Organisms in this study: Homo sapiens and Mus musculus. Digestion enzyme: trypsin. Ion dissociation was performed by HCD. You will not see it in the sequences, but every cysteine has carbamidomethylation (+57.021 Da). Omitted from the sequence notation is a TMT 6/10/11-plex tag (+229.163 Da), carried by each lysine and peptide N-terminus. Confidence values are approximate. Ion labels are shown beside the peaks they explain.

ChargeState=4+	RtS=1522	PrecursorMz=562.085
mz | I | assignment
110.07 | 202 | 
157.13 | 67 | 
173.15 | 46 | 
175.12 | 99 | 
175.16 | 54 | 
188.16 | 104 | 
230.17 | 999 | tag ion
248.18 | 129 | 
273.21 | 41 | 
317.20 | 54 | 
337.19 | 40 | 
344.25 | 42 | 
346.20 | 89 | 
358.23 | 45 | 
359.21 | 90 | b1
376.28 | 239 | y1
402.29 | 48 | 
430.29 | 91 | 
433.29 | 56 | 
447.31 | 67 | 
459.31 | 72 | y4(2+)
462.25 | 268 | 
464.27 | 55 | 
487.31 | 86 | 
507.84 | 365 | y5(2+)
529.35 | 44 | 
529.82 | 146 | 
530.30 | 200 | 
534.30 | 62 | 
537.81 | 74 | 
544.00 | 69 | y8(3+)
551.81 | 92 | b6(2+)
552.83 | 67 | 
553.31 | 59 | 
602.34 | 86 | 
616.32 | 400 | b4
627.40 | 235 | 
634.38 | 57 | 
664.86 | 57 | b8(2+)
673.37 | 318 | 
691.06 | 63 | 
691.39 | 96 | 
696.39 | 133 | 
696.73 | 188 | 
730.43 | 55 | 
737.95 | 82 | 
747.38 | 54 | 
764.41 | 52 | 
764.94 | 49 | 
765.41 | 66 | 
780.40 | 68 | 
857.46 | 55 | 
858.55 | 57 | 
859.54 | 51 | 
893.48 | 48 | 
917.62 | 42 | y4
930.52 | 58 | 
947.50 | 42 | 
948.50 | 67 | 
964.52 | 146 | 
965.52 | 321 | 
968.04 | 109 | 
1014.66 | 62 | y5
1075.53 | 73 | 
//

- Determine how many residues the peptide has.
  Length: 12 residues.

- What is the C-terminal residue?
  K (lysine).

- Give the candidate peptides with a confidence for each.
  EAADKEEPPSKK
Match confidence: 98%
Other possibilities: -

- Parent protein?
  Cleavage and polyadenylation specificity factor subunit 1 (CPSF1, Q10570, Homo sapiens), residues 410 to 421; it is shared, with other genes numbering 1.

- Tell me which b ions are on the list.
  b1, b4, b6 and b8.

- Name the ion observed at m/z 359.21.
  Peak at m/z 359.21, assigned b1: the first residue (E), charge 1+.

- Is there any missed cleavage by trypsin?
  2 skipped, after K5 and K11.